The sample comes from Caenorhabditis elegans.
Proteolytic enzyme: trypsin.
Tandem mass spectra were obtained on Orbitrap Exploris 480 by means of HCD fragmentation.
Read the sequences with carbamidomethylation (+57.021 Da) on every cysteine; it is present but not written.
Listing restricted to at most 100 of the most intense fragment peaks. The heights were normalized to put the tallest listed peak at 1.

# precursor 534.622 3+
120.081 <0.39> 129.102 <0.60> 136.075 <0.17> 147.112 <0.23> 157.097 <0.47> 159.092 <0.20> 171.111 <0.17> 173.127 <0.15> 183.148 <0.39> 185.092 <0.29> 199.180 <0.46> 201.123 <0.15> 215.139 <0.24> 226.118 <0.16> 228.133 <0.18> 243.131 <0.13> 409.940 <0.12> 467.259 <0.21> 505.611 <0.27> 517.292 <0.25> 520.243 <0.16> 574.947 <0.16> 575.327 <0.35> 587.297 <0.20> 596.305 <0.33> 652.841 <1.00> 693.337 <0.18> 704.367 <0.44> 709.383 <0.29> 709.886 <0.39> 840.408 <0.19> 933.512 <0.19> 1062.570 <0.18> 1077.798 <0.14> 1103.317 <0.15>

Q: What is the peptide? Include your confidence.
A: SPILEETKEWTLR
ID confidence: 0.99
Competing matches: none

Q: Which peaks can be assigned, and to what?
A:
m/z 157.097: a2
m/z 159.092: W immonium
m/z 185.092: b2
m/z 215.139: int(TL)
m/z 243.131: int(LE)
m/z 467.259: y7²⁺
m/z 505.611: y12³⁺
m/z 575.327: y4
m/z 587.297: y9-H2O²⁺
m/z 596.305: y9²⁺
m/z 652.841: y10²⁺
m/z 704.367: y5
m/z 709.383: y11²⁺
m/z 709.886: y11²⁺ isotope
m/z 933.512: y7